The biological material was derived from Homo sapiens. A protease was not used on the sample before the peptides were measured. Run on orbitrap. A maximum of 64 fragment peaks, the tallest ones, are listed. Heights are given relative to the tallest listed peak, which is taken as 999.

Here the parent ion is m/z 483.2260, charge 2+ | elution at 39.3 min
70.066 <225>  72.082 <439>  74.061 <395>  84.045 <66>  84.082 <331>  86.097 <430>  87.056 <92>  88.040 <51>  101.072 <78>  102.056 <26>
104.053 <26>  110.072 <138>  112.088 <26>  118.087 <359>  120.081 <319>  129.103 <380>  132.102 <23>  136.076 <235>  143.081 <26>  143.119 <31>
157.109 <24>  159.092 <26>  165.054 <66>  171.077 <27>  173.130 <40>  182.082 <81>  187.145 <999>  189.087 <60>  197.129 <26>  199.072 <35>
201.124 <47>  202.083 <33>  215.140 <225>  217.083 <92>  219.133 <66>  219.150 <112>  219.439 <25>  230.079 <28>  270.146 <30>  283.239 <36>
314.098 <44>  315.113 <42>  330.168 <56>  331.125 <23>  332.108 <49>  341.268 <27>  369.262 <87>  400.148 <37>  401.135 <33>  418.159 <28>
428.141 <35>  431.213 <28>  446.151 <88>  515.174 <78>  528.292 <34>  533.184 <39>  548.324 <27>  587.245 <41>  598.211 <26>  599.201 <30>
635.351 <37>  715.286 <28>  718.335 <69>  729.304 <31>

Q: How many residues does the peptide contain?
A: Its length is 9 residues.

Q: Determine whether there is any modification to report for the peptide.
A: The answer is no.

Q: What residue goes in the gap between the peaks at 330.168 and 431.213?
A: The spacing comes out at 101.045. That corresponds to threonine (T), residue mass 101.048.

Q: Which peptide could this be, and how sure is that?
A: TIDTDNSTV [0.99]

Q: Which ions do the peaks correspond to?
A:
| m/z | ion |
|---|---|
| 72.082 | imm(V) |
| 74.061 | a1+ |
| 86.097 | imm(L/I) |
| 87.056 | imm(N) |
| 88.040 | imm(D) |
| 118.087 | y1+ |
| 171.077 | internal-ST-H2O |
| 187.145 | a2+ |
| 189.087 | internal-ST |
| 197.129 | b2-H2O+ |
| 199.072 | internal-DT-H2O |
| 201.124 | y2-H2O+ |
| 202.083 | internal-NS |
| 215.140 | b2+ |
| 217.083 | internal-DT |
| 219.133 | y2+ |
| 230.079 | internal-DN |
| 314.098 | internal-DTD-H2O |
| 330.168 | b3+ |
| 331.125 | internal-TDN |
| 332.108 | internal-DTD |
| 418.159 | internal-TDNS |
| 431.213 | b4+ |
| 446.151 | internal-DTDN |
| 729.304 | b7-H2O+ |

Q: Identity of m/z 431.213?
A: The peak at m/z 431.213 belongs to b4+, i.e. the first 4 residues (TIDT), charge 1+.

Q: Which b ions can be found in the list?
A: b2, b3 and b4.

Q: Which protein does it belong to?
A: Protein LSM14 homolog B (LSM14B, Q9BX40), residues 30 to 38.

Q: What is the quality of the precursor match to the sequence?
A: +2.6 ppm, based on a calculated m/z of 483.2247.